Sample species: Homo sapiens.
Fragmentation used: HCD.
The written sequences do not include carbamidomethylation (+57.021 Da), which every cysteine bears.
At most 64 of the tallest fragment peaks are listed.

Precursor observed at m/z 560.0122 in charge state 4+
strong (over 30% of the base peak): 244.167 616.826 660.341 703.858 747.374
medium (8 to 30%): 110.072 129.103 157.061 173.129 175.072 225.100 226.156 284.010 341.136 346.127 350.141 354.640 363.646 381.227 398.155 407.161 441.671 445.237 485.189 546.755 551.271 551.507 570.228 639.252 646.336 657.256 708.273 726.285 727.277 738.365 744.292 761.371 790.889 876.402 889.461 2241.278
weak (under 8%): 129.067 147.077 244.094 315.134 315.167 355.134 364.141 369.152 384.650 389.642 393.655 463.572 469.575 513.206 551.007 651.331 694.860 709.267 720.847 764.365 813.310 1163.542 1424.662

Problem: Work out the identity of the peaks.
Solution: {"244.167": "y2 +PK", "381.227": "y3 +H", "761.371": "y6 +DQH", "889.461": "y7 +K", "445.237": "y7 2+", "616.826": "y10 2+ +LTE", "660.341": "y11 2+ +S", "703.858": "y12 2+ +S", "469.575": "y12 3+", "747.374": "y13 2+ +S", "790.889": "y14 2+ +S", "369.152": "b4", "570.228": "b6 +SN", "657.256": "b7 +S", "744.292": "b8 +S", "129.103": "y1-H2O", "226.156": "y2-H2O", "651.331": "y11-H2O 2+", "738.365": "y13-H2O 2+", "639.252": "b7-H2O", "726.285": "b8-H2O", "363.646": "b8-H2O 2+", "364.141": "b8-NH3 2+", "813.310": "b9-H2O", "407.161": "b9-H2O 2+", "147.077": "int. SS-CO", "157.061": "int. SS-H2O", "175.072": "int. SS", "225.100": "int. SH", "244.094": "int. DQ", "110.072": "imm(H)"}

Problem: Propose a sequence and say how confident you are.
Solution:
- GSSHSNSSSSSLTEKDQHHPK - 99%

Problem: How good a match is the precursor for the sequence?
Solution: theoretical_mz=560.0099; error=+4.1 ppm.

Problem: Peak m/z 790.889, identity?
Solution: Assignment for m/z 790.889: y14 2+, i.e. the last 14 residues (SSSSLTEKDQHHPK), charge 2+.